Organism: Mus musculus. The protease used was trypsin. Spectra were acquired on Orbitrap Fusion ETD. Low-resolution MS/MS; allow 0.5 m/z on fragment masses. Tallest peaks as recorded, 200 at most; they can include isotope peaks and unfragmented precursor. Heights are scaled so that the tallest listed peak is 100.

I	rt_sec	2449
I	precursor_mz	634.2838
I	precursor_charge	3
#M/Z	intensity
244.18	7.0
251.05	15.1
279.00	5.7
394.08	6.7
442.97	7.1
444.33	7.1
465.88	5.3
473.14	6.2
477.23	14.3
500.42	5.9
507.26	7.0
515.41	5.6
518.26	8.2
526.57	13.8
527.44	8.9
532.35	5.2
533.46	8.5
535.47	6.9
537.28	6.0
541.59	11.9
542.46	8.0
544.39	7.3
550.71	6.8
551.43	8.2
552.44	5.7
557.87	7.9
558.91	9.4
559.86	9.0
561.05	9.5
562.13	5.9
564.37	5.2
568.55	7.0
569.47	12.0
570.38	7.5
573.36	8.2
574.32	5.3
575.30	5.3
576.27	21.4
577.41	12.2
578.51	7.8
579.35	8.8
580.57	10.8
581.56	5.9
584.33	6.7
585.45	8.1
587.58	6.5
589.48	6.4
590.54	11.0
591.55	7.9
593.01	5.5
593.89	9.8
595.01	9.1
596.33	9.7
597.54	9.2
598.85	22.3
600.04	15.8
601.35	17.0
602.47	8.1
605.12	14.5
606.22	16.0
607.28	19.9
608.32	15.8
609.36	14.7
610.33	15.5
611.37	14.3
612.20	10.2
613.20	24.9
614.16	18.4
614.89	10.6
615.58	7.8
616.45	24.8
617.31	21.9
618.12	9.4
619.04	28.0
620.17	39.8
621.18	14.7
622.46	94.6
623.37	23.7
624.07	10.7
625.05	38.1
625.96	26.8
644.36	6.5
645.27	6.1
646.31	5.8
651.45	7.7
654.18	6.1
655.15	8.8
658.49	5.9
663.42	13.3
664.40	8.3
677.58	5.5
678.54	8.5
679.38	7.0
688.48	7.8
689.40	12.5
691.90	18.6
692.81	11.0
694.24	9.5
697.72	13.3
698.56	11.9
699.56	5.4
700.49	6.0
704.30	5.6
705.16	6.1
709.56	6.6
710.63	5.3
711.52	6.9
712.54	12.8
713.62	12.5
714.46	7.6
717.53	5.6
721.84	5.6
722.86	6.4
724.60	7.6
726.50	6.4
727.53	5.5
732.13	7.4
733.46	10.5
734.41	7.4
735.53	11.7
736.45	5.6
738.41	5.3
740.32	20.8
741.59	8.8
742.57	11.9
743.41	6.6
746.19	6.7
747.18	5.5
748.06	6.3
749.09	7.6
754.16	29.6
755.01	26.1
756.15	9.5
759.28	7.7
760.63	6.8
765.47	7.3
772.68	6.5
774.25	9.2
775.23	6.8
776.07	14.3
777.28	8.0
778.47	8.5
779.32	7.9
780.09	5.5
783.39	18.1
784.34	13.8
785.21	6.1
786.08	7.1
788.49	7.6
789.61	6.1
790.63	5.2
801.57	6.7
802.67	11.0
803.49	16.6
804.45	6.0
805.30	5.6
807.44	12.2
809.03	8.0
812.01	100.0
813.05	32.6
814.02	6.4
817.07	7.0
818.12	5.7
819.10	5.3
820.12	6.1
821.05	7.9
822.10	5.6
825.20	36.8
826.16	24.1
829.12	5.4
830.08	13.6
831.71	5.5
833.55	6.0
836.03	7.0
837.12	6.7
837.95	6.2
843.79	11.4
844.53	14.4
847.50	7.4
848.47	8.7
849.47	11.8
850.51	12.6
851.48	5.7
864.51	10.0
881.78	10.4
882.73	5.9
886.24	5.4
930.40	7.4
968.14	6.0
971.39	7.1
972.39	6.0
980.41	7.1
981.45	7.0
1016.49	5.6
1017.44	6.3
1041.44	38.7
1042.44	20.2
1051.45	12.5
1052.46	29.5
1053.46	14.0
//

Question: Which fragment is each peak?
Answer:
244.18	y2 +PK
473.14	y4 +ND
620.17	y5 +F
783.39	y6 +Y
971.39	y8 +ST
812.01	y14 2+
279.00	b2 +DY
394.08	b3 +D
507.26	b4 +L
930.40	b8
1017.44	b9 +S
621.18	y5 13C

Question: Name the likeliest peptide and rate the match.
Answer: DYDLSHAQSTYFNDPK
Confidence in the match: 0.98

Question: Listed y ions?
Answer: y2, y4, y5, y6, y8 and y14.